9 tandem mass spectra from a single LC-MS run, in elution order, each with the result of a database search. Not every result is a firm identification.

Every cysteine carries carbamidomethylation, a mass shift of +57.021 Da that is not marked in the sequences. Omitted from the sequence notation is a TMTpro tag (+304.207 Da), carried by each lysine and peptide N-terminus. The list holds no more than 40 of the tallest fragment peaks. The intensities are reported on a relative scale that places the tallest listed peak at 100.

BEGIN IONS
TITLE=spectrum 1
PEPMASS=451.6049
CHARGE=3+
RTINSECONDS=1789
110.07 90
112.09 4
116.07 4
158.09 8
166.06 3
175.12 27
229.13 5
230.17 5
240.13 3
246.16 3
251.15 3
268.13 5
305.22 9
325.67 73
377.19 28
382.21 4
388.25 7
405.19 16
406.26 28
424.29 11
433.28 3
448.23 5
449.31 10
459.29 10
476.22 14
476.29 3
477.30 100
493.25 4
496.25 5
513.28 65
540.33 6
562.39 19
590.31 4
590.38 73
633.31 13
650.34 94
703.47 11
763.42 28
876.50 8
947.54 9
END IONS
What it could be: {"TALIHD(-h2o)GLAR": "85%"}
Chemical formula: C54[13C]7H102N16[15N]2O16 | Calculated mass: 1351.7897 Da | Bonds covered: 7 of 9 | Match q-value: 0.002 | Observed mass: 1351.793 Da
Peak assignments: 110.07 (immonium H) | 112.09 (immonium R-NH3) | 158.09 (y1-NH3) | 175.12 (y1) | 229.13 (y2-NH3) | 246.16 (y2) | 251.15 (IH internal) | 268.13 (D(-h2o)GL internal) | 305.22 (tag ion) | 325.67 (y6++) | 382.21 (y7++) | 405.19 (IHD(-h2o)G internal) | 406.26 (b1) | 449.31 (a2) | 459.29 (b2-H2O) | 477.30 (b2) | 496.25 (y5-NH3) | 513.28 (y5) | 562.39 (a3) | 590.38 (b3) | 633.31 (y6-NH3) | 650.34 (y6) | 703.47 (b4) | 763.42 (y7) | 876.50 (y8) | 947.54 (y9)

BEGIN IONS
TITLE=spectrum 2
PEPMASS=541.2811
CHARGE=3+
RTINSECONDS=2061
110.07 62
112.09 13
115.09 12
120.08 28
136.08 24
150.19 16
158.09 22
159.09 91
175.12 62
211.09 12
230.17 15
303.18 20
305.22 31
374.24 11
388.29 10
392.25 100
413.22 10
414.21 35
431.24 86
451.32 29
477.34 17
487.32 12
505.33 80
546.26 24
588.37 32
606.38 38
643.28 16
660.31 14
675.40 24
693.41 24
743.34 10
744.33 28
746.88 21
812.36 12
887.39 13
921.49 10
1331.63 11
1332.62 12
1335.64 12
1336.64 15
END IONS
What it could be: {"SLTSWT(-h2o)NDQGAR": "80%", "SLTS(-h2o)WTNDQGAR": "5%"}
Observed mass: 1620.821 Da
Peak assignments, assuming the first: 112.09 (immonium R-NH3) | 158.09 (y1-NH3) | 159.09 (immonium W) | 175.12 (y1) | 303.18 (y3) | 305.22 (tag ion) | 392.25 (b1) | 413.22 (y4-H2O) | 414.21 (y4-NH3) | 431.24 (y4) | 477.34 (a2) | 487.32 (b2-H2O) | 505.33 (b2) | 546.26 (y5) | 588.37 (b3-H2O) | 606.38 (b3) | 643.28 (y6-NH3) | 660.31 (y6) | 675.40 (b4-H2O) | 693.41 (b4) | 743.34 (y7)

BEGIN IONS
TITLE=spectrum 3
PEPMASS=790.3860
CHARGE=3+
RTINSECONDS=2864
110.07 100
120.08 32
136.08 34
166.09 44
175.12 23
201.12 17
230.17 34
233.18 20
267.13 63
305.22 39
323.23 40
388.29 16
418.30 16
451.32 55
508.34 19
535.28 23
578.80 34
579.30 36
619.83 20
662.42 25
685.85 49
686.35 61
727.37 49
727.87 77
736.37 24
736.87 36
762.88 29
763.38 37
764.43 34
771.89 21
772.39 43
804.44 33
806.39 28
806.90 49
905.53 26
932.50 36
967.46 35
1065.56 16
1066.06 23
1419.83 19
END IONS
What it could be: {"QELEQHSVDTASTSDAVTF": "99%"}
Chemical formula: C94[13C]7H158N24[15N]2O39 | Calculated mass: 2368.1355 Da | Bonds covered: 9 of 18 | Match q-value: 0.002 | Observed mass: 2368.136 Da | Termini: one end was not made by the enzyme
Peak assignments: 110.07 (immonium H) | 120.08 (immonium F) | 166.09 (y1) | 201.12 (VT internal) | 267.13 (y2) | 305.22 (tag ion) | 535.28 (b6++) | 578.80 (b7++) | 579.30 (b7++ 13C) | 685.85 (b9++) | 686.35 (b9++ 13C) | 727.37 (b10-H2O++) | 727.87 (b10-H2O++ 13C) | 736.37 (b10++) | 736.87 (b10++ 13C) | 762.88 (b11-H2O++) | 763.38 (b11-NH3++) | 771.89 (b11++) | 804.44 (b4) | 806.39 (b12-H2O++) | 806.90 (b12-NH3++) | 932.50 (b5)

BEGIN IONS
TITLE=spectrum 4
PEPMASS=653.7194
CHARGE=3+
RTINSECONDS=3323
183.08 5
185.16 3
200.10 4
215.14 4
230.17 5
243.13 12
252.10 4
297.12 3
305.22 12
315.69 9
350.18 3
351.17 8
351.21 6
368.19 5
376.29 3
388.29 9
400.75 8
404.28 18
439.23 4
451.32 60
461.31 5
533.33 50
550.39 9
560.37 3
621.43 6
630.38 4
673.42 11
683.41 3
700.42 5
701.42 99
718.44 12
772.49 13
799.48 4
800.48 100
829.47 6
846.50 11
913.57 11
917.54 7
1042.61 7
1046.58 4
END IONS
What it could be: {"VEPAVIEAQN(-nh3)AVK": "60%", "VEPAVIEAQ(-nh3)NAVK": "15%"}
Observed mass: 1958.136 Da
Peak assignments, assuming the first: 200.10 (AQ internal) | 215.14 (IE-CO internal) | 243.13 (IE internal) | 297.12 (AQN(-nh3) internal) | 305.22 (tag ion) | 351.21 (y4-NH3++) | 376.29 (a1) | 404.28 (b1) | 451.32 (y1) | 533.33 (b2) | 550.39 (y2) | 621.43 (y3) | 630.38 (b3) | 673.42 (a4) | 683.41 (b4-H2O) | 701.42 (b4) | 718.44 (y4) | 772.49 (a5) | 800.48 (b5) | 829.47 (y5-NH3) | 846.50 (y5) | 913.57 (b6) | 917.54 (y6) | 1042.61 (b7) | 1046.58 (y7)

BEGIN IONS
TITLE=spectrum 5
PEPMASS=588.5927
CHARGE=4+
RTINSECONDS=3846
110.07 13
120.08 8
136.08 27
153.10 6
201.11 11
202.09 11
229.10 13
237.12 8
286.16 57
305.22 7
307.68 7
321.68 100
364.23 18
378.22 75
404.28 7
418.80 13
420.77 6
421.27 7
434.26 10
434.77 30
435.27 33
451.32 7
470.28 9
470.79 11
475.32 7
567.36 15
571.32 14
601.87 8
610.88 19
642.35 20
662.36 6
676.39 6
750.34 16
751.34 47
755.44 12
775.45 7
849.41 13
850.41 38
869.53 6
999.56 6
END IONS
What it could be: {"KVPAESMPTLTPAFPR with an M+1 precursor": "50%"}
Observed mass: 2350.342 Da (M+1 peak)
Peak assignments: 120.08 (immonium F) | 305.22 (tag ion) | 418.80 (b2++) | 567.36 (b5++) | 601.87 (b6-H2O++) | 610.88 (b6++) | 676.39 (b7++) | 775.45 (b9++) | 999.56 (y9)

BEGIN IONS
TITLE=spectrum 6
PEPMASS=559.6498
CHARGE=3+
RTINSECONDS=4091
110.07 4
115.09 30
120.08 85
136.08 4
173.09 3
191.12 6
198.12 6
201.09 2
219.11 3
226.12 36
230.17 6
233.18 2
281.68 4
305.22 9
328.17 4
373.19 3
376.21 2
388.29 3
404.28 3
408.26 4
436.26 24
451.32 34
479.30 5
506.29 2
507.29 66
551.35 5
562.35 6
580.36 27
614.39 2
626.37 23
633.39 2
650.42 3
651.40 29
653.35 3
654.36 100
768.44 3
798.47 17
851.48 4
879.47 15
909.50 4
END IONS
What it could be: {"MAFPQFAEK": "99%"}
Chemical formula: C66[13C]14H123N13[15N]4O19S | Calculated mass: 1675.9253 Da | Bonds covered: 7 of 8 | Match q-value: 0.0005 | Observed mass: 1675.928 Da | Termini: one end was not made by the enzyme
Peak assignments: 120.08 (immonium F) | 173.09 (AE-CO internal) | 191.12 (AF-CO internal) | 198.12 (PQ-CO internal) | 201.09 (AE internal) | 219.11 (AF internal) | 226.12 (PQ internal) | 281.68 (y2-H2O++) | 305.22 (tag ion) | 373.19 (FPQ internal) | 408.26 (a1) | 436.26 (b1) | 451.32 (y1) | 479.30 (a2) | 507.29 (b2) | 562.35 (y2-H2O) | 580.36 (y2) | 626.37 (a3) | 633.39 (y3-H2O) | 651.40 (y3) | 654.36 (b3) | 798.47 (y4) | 851.48 (a5) | 879.47 (b5) | 909.50 (y5-NH3)

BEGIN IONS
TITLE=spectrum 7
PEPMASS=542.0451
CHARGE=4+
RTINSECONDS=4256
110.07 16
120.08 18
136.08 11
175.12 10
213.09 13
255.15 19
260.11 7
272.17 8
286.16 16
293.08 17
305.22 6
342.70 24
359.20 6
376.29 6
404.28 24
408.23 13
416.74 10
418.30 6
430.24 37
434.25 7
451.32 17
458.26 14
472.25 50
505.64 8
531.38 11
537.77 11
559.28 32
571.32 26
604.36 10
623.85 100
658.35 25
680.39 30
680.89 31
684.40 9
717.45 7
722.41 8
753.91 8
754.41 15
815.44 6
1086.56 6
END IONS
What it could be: {"VPVFRPMDLM(ox)VEASPR with an M+1 precursor": "99%"}
Chemical formula: C90[13C]7H159N23[15N]2O26S2 | Calculated mass: 2163.1505 Da | Bonds covered: 9 of 15 | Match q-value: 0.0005 | Observed mass: 2164.151 Da (M+1 peak)
Peak assignments: 120.08 (immonium F) | 175.12 (y1) | 255.15 (y2-NH3) | 272.17 (y2) | 305.22 (tag ion) | 359.20 (y3) | 376.29 (a1) | 404.28 (b1) | 430.24 (y4) | 559.28 (y5) | 623.85 (b8++) | 658.35 (y6) | 680.39 (b9++) | 680.89 (b9++ 13C) | 753.91 (b10++) | 754.41 (b10++ 13C)

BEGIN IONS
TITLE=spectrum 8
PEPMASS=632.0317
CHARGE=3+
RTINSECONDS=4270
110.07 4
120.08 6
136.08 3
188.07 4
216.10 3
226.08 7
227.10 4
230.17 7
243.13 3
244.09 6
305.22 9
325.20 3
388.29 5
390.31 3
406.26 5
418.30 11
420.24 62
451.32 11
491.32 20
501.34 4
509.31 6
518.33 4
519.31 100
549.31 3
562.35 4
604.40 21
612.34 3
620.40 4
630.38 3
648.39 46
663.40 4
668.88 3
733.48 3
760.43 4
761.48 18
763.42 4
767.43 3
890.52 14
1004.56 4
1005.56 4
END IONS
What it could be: {"LTELE(-h2o)NELNTK": "25%", "LTELENE(-h2o)LNTK": "15%"}
Observed mass: 1893.073 Da
Peak assignments, assuming the first: 305.22 (tag ion) | 325.20 (y3-NH3++) | 390.31 (a1) | 418.30 (b1) | 451.32 (y1) | 501.34 (b2-H2O) | 620.40 (a3) | 630.38 (b3-H2O) | 648.39 (b3) | 733.48 (a4) | 761.48 (b4) | 890.52 (y5-H2O) | 1004.56 (y6-H2O) | 1005.56 (y6-NH3)

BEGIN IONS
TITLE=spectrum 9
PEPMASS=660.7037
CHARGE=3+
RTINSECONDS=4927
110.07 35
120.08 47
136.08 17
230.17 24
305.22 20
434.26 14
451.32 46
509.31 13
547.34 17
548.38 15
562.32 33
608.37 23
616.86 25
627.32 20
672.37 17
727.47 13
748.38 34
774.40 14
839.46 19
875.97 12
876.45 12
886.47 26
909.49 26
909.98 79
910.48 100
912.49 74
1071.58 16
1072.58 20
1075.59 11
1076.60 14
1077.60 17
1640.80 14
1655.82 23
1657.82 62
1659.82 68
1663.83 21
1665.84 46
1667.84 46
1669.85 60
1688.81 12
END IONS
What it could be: {"GAEADQIIEYLK with a sodium ion in place of a proton (+21.982 Da) (unlocalised)": "40%"}
Observed mass: 1979.089 Da
Peak assignments: 136.08 (immonium Y) | 305.22 (tag ion) | 451.32 (y1) | 562.32 (b3) | 616.86 (y7++) | 727.47 (y3) | 748.38 (b5) | 876.45 (b6)

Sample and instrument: Sampled organism(s): Homo sapiens. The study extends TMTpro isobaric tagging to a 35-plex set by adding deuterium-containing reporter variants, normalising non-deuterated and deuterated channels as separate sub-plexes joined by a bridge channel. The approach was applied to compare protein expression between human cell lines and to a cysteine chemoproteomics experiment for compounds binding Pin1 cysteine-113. The enzyme used for digestion was trypsin. Fragment ions were generated by HCD.